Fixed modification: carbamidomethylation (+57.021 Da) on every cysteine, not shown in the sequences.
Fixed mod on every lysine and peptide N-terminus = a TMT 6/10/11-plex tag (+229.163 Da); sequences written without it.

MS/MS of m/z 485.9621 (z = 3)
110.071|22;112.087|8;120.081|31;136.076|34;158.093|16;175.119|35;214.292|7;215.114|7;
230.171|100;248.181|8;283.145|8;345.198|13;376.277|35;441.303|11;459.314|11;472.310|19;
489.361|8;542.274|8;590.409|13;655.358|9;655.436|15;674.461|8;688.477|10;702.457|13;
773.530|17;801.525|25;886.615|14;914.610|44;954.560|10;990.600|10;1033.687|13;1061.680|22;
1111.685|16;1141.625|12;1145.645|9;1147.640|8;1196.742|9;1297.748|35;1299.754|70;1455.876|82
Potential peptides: {"DKVLFYGR": 0.99}
Formula: C63[13C]8H112N14[15N]2O16
Monoisotopic mass: 1454.8651 Da
Error: -0.5 ppm
Matched intensity: 61%
Backbone bonds with an ion: 6 of 7
Species: Homo sapiens
Neutral mass: 1454.864 Da
Residues the ladder does not order: Y6-G7
Ions assigned:
  112.09 Imm-R-NH3
  120.08 Imm-F
  136.08 Imm-Y
  158.09 y1-NH3
  175.12 y1
  215.11 y2-NH3
  230.17 cleaved tag
  345.20 b1
  542.27 y4
  655.36 y5
  674.46 a2
  702.46 b2
  773.53 a3
  801.53 b3
  886.62 a4
  914.61 b4
  1033.69 a5
  1061.68 b5
  1111.69 y7
  1455.88 parent

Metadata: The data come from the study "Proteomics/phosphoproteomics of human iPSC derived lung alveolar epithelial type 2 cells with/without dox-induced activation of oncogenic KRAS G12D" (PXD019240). Species: Homo sapiens. Recorded for this sample: strain: iPSC line with NKX2-1 GFP and SFTPC tdTomato reporters; material: iPSC-derived alveolar epithelial type 2 cells; genotype: doxycycline-inducible KRAS G12D in AAVS1; extract: whole proteome; tmt mix: doxycycline vs vehicle. Enzyme used for proteolysis: trypsin. Instrument of acquisition: Q Exactive HF-X. Peaks come from MaxQuant's processed lists, in which most multiply charged fragments are given as 1+.